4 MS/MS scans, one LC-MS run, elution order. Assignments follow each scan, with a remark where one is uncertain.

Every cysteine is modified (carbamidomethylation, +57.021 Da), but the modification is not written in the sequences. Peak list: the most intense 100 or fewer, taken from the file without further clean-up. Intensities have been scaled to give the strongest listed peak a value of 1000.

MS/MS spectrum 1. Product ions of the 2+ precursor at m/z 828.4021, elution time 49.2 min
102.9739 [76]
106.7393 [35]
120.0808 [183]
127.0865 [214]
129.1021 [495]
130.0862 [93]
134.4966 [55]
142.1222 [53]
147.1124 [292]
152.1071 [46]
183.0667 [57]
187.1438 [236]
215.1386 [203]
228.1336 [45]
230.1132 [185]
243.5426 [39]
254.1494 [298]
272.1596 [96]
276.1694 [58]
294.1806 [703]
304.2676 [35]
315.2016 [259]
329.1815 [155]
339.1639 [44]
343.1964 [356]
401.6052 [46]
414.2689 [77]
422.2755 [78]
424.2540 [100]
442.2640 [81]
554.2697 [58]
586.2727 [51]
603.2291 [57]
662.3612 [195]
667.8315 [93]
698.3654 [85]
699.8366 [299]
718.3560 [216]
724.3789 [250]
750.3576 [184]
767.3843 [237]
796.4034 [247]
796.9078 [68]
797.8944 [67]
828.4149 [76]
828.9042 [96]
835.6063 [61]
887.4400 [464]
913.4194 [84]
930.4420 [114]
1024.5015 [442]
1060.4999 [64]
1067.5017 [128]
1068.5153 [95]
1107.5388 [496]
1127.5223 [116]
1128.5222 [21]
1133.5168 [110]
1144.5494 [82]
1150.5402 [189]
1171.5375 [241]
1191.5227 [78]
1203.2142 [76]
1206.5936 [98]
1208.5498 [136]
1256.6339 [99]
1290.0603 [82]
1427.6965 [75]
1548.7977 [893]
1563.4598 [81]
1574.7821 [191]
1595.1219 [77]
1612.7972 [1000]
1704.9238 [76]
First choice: LTGAVM(ox)HYGNMK(carb)FK
Confidence: toss-up, 40%
Runners-up: other [toss-up, 60%]
Ion assignments: 147.1124 y1+ | 294.1806 y2+ | 767.3843 y6+ | 930.4420 y7+ | 1067.5017 y8+ | 215.1386 b2+ | 272.1596 b3+ | 343.1964 b4+ | 442.2640 b5+ | 1191.5227 b11+ | 129.1021 y1-H2O+ | 130.0862 y1-NH3+ | 276.1694 y2-H2O+ | 750.3576 y6-NH3+ | 913.4194 y7-NH3+ | 1150.5402 y9-CH4SO+ | 254.1494 b3-H2O+ | 424.2540 b5-H2O+ | 662.3612 b7-CH4SO+ | 1127.5223 b11-CH4SO+ | 187.1438 a2+ | 315.2016 a4+ | 414.2689 a5+ | 796.4034 prec-CH4SO++ | 228.1336 int(GAV) | 230.1132 int(TGA) | 329.1815 int(TGAV) | 120.0808 imm(F) | 796.9078 prec-CH4SO++ M+1 | 1128.5222 b11-CH4SO+ M+1

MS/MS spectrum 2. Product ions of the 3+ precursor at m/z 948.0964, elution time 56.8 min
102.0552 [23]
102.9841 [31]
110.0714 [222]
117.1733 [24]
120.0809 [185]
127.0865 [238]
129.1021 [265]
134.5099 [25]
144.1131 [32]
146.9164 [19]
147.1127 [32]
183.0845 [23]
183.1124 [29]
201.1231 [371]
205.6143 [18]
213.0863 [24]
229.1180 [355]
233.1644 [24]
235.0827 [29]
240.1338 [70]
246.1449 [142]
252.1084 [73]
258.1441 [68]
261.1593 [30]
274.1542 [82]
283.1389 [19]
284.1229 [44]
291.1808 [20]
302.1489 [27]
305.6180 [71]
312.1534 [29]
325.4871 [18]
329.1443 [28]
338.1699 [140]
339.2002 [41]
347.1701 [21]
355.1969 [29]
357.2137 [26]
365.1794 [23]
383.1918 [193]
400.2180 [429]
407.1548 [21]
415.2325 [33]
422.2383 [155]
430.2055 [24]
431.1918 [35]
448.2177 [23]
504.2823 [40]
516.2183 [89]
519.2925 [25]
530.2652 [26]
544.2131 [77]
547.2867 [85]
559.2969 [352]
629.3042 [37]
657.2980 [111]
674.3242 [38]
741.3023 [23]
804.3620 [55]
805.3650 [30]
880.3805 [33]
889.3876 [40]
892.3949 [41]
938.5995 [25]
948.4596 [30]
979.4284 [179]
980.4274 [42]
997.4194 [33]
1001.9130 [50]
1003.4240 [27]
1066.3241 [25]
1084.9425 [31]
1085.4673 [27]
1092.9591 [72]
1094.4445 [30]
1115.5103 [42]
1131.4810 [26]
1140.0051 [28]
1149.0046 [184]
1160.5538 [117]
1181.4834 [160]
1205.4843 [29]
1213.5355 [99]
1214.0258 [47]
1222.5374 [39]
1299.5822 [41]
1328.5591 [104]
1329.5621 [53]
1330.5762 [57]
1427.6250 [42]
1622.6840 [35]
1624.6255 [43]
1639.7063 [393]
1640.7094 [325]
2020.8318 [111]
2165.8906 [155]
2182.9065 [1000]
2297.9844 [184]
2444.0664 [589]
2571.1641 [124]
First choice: VEK(ac)FIYENHPDVFSDSSMDHFQK isolated at M+1
Confidence: toss-up, 50%
Runners-up: VEK(ac)FIYEN(deam)HPDVFSDSSMDHFQK [toss-up, 45%]
Source protein: Myozenin-1 (Myoz1, Q9JK37)
Ion assignments, assuming the first: 147.1127 y1+ | 422.2383 y3+ | 559.2969 y4+ | 674.3242 y5+ | 892.3949 y7+ | 979.4284 y8+ | 1094.4445 y9+ | 1181.4834 y10+ | 1328.5591 y11+ | 1427.6250 y12+ | 1639.7063 y14+ | 2182.9065 y18+ | 229.1180 b2+ | 129.1021 y1-H2O+ | 258.1441 y2-NH3+ | 657.2980 y5-NH3+ | 1622.6840 y14-NH3+ | 1001.9130 y17-NH3++ | 2165.8906 y18-NH3+ | 201.1231 a2+ | 213.0863 int(PD) | 233.1644 int(FI-CO) | 252.1084 int(NH) | 261.1593 int(FI) | 312.1534 int(PDV) | 407.1548 int(YEN) | 544.2131 int(YENH) | 102.0552 imm(E) | 110.0714 imm(H) | 120.0809 imm(F) | 980.4274 y8+ M+1 | 1329.5621 y11+ M+1 | 1330.5762 y11+ M+2 | 1640.7094 y14+ M+1

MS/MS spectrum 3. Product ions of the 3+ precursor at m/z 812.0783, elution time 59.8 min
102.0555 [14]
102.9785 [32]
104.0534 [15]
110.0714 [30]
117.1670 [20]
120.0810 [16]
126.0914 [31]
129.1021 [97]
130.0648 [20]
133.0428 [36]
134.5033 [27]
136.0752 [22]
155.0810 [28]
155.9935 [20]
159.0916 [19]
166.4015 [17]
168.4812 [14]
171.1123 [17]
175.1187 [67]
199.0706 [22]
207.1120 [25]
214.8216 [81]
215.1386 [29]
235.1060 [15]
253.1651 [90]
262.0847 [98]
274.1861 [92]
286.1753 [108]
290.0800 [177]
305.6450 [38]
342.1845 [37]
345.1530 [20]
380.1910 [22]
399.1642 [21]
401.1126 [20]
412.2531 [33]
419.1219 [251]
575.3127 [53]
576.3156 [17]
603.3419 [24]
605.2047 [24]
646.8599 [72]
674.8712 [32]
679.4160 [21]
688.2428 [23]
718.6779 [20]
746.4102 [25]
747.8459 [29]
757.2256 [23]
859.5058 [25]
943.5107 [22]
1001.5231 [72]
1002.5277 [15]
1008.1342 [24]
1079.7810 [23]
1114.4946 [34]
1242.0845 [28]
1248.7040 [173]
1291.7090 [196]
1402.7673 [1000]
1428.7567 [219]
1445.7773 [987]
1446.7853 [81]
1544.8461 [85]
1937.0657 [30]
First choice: CEEWTIAVPGPPHSVK(carb)LSEVR
Confidence: likely, 75%
Runners-up: other [long shot, 25%]
Ion assignments: 175.1187 y1+ | 274.1861 y2+ | 603.3419 y5+ | 1291.7090 y11+ | 674.8712 y12++ | 1445.7773 y13+ | 1544.8461 y14+ | 290.0800 b2+ | 419.1219 b3+ | 605.2047 b4+ | 943.5107 y8-NH3+ | 1428.7567 y13-NH3+ | 401.1126 b3-H2O+ | 688.2428 b5-H2O+ | 133.0428 a1+ | 262.0847 a2+ | 155.0810 int(PG) | 171.1123 int(AV) | 215.1386 int(TI) | 286.1753 int(TIA) | 102.0555 imm(E) | 110.0714 imm(H) | 159.0916 imm(W) | 1446.7853 y13+ M+1

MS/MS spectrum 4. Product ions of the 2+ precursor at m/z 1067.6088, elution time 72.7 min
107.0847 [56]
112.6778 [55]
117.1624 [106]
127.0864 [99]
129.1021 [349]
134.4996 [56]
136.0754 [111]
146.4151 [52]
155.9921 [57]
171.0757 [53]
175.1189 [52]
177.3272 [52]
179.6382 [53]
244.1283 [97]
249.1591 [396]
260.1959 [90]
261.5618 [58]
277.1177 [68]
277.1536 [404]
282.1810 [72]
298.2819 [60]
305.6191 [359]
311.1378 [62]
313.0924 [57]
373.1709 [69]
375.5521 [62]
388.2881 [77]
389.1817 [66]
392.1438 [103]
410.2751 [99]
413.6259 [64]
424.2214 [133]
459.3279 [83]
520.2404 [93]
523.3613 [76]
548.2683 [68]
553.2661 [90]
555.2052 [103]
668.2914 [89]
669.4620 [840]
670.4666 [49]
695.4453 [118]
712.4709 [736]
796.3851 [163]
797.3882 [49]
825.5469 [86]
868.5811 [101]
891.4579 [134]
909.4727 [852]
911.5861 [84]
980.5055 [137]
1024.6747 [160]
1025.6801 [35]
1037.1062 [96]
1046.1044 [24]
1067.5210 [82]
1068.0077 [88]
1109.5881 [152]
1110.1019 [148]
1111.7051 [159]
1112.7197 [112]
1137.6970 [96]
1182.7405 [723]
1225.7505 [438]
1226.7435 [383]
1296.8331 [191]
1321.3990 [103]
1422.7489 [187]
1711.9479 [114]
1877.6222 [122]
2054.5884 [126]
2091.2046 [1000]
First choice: unknown

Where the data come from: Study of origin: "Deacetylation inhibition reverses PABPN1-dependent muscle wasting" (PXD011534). The biological material was derived from Mus musculus. The peptides result from digestion with trypsin. Data were collected on Q Exactive.